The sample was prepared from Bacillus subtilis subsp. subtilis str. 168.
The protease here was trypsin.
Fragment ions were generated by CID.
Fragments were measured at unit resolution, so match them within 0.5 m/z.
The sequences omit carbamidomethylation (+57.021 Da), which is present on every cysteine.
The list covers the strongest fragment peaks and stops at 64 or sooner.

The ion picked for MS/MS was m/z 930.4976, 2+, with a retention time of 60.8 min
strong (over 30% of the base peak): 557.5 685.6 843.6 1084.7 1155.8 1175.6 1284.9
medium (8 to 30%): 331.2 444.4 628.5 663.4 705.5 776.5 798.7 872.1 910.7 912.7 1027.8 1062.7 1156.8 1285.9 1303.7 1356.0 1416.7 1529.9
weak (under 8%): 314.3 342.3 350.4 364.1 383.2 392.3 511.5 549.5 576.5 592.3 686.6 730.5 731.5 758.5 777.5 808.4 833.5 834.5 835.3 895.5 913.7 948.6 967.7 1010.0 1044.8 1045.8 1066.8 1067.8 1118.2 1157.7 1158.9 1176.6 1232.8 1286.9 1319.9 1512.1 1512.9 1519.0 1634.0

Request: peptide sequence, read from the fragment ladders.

The neutral mass is 1858.981 Da for the 2+ precursor at m/z 930.4976.

With water plus a proton (19.018) as the starting point, the y ladder from the C-terminus reads:
y? 331.2: +312.2 = a mass that would fit R + R
y? 444.4: +113.2 = L/I
y? 557.5: +113.1 = L/I
y? 628.5: +71.0 = A
y? 685.6: +57.1 = G
y? 798.7: +113.1 = L/I
y? 912.7: +114.0 = N
y? 1027.8: +115.1 = D
y? 1084.7: +56.9 = G
y? 1155.8: +71.1 = A
y? 1284.9: +129.1 = E
y? 1356.0: +71.1 = A
y? 1519.0: +163.0 = Y
y? 1634.0: +115.0 = D
Mass difference, last y ion to MH+: 226.0 = a gap consistent with E + P, or L/I + L/I

From a start of one proton (1.007), the b ions read from the N-terminal end:
b? 342.3: +341.3 = residues left unassigned
b? 576.5: +234.2 = a gap consistent with A + Y, or F + S, or H + P, or M(+15.99) + S
b? 705.5: +129.0 = E
b? 776.5: +71.0 = A
b? 833.5: +57.0 = G
b? 948.6: +115.1 = D
b? 1062.7: +114.1 = N
b? 1175.6: +112.9 = L/I
b? 1232.8: +57.2 = G
b? 1303.7: +70.9 = A
b? 1416.7: +113.0 = L/I
b? 1529.9: +113.2 = L/I
The whole peptide (MH+ - H2O) lies 312.1 above the last b ion, matching a mass that would fit R + R

Result: (226.0 Da)DYAEAGDNLGALL(312.2 Da), incomplete where a mass is shown. Leu and Ile weigh the same, so both are written L.

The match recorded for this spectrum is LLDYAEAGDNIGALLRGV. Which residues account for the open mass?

Gap 226.0 -> LL (226.168)
Gap 312.2 -> RGV (312.191)
The whole peptide comes to 1858.979 Da, against 1858.981 measured.

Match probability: 0.99
Fragment assignments: 331.2 y3 | 342.3 b3 | 444.4 y4 | 557.5 y5 | 576.5 b5 | 628.5 y6 | 685.6 y7 | 686.6 y7 iso1 | 705.5 b6 | 758.5 b7-H2O | 776.5 b7 | 777.5 b7 iso1 | 798.7 y8 | 833.5 b8 | 843.6 b16^2 | 872.1 b17^2 | 912.7 y9 | 913.7 y9 iso1 | 948.6 b9 | 1027.8 y10 | 1062.7 b10 | 1066.8 y11-H2O | 1084.7 y11 | 1155.8 y12 | 1156.8 y12 iso1 | 1175.6 b11 | 1176.6 b11 iso1 | 1232.8 b12 | 1284.9 y13 | 1285.9 y13 iso1 | 1303.7 b13 | 1356.0 y14 | 1416.7 b14 | 1519.0 y15 | 1529.9 b15 | 1634.0 y16